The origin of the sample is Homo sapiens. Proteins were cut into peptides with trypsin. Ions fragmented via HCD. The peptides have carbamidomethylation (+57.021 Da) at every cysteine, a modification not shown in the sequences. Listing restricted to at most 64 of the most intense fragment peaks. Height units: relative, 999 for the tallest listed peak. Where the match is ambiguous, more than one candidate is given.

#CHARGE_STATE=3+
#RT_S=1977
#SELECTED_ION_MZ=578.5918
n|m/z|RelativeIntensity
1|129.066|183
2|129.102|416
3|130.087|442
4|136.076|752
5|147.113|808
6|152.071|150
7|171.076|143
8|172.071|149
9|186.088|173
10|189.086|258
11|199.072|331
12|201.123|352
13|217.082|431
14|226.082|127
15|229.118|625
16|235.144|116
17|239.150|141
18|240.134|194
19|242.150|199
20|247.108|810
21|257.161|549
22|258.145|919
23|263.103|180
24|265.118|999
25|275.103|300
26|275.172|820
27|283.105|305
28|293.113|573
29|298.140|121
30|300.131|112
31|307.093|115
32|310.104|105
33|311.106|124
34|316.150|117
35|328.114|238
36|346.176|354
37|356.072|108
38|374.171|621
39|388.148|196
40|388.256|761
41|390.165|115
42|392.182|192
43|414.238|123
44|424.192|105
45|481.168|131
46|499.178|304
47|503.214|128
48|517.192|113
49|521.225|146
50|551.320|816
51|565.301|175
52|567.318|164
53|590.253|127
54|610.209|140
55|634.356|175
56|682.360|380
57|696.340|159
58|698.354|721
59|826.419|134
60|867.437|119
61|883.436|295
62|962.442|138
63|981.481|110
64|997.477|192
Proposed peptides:
* EYVESENGQM[Oxidation]YIQK, 0.99
Modified residues: oxidation on M10
Chemical formula: C74H112N18O28S
Backbone bonds with an ion: 11 of 13
Measured neutral mass: 1732.754 Da
Ions assigned: 265.118 a2, 258.145 y2-NH3, 275.172 y2, 551.320 y4, 147.113 y1, 388.256 y3, 136.076 immonium Y, 698.354 y5, 229.118 int(VE), 374.171 b3-H2O, 293.113 b2, 257.161 y2-H2O, 130.087 y1-NH3, 217.082 int(ES), 129.102 y1-H2O, 201.123 int(VE-CO), 199.072 int(ES-H2O), 275.103 b2-H2O, 883.436 y7, 189.086 int(ES-CO), 242.150 int(IQ), 388.148 int(SENG), 392.182 b3, 997.477 y8, 634.356 y5-CH4SO, 186.088 int(GQ), 172.071 int(NG), 521.225 b4, 826.419 y6, 503.214 b4-H2O, 311.106 int(M[Oxidation]Y), 298.140 int(VES-H2O), 316.150 int(VES), 300.131 int(NGQ), 424.192 int(M[Oxidation]YI)